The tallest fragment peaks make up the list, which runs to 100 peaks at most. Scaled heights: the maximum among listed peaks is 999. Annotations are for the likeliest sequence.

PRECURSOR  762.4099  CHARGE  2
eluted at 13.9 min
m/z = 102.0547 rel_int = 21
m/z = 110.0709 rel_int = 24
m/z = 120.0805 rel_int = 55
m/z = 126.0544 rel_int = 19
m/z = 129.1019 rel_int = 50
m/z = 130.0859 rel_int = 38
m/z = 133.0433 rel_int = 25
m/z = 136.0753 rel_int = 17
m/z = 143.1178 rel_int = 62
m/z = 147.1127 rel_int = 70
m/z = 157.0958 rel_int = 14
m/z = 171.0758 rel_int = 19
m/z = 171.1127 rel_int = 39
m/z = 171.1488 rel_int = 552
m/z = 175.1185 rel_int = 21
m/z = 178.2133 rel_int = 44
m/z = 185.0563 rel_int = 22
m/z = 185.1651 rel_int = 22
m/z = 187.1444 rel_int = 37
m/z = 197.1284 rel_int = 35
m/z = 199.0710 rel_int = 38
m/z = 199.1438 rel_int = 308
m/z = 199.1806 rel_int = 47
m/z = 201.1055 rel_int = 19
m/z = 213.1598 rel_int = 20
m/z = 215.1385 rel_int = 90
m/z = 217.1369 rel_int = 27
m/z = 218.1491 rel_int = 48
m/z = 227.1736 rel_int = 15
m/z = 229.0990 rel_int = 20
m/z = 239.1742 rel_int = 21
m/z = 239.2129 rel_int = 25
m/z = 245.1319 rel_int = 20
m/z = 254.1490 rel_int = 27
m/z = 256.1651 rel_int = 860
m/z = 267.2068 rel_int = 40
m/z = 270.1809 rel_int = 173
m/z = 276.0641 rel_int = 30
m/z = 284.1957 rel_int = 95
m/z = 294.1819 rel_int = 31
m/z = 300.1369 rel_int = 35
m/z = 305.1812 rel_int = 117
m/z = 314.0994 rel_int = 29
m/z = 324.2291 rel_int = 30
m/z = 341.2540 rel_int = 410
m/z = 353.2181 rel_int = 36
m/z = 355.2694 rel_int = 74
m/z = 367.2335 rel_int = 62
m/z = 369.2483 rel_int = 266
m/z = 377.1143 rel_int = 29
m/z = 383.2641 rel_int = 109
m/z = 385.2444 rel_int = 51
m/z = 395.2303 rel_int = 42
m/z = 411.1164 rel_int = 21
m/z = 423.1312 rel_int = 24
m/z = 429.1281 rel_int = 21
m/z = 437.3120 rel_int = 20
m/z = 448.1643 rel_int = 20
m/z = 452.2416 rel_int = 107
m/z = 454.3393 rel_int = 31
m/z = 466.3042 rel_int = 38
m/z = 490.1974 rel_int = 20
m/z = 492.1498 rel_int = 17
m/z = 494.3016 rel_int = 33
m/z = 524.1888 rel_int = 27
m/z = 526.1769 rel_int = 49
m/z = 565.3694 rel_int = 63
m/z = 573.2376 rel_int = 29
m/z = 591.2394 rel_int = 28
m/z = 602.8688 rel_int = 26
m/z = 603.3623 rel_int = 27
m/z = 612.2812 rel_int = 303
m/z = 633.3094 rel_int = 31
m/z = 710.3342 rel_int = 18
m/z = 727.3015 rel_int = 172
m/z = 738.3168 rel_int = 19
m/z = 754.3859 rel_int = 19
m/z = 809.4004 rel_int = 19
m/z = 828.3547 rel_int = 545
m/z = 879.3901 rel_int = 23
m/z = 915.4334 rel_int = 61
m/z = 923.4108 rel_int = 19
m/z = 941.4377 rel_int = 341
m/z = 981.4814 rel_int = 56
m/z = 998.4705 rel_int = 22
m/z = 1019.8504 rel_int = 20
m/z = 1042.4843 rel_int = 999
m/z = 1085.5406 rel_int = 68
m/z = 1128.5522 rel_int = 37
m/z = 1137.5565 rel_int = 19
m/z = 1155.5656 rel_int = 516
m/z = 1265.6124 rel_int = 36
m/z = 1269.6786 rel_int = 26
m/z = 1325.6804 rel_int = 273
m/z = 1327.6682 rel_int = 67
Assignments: 147.1127 y1, 218.1491 y2, 305.1812 y3, 612.2812 y5, 727.3015 y6, 828.3547 y7, 941.4377 y8, 1042.4843 y9, 1155.5656 y10, 1325.6804 y12, 199.1438 b2, 256.1651 b3, 369.2483 b4, 129.1019 y1-H2O, 130.0859 y1-NH3, 1137.5565 y10-H2O, 565.3694 b6-H2O, 171.1488 a2, 341.2540 a4, 143.1178 internal-GL-CO, 157.0958 internal-VG, 171.1127 internal-GL, 187.1444 internal-IT-CO, 197.1284 internal-IT-H2O, 199.1806 internal-LI-CO, 215.1385 internal-IT, 227.1736 internal-LI, 270.1809 internal-VGL, 276.0641 internal-DC[Carbamidomethyl], 284.1957 internal-GLI, 377.1143 internal-TDC[Carbamidomethyl], 383.2641 internal-VGLI, 385.2444 internal-GLIT, 423.1312 internal-DC[Carbamidomethyl]F, 490.1974 internal-ITDC[Carbamidomethyl], 120.0805 imm. F, 133.0433 imm. C(cam)
Peptide call: VVGLITITDC[Carbamidomethyl]FSAK
Estimated confidence: 99%
Mods: carbamidomethylation on C10
Calculated mass: 1522.8065 Da
Mass error: -0.8 ppm
Observed mass: 1522.805 Da

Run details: Cell lysates digested, peptides fractionated into many fractions (possibly stable isotope labelled), analysed by LC-MS/MS on an Orbitrap Fusion Lumos; reanalysed with MaxQuant. Experimental condition: material: cells. Protein digestion was performed with trypsin. Acquired on Orbitrap Fusion Lumos.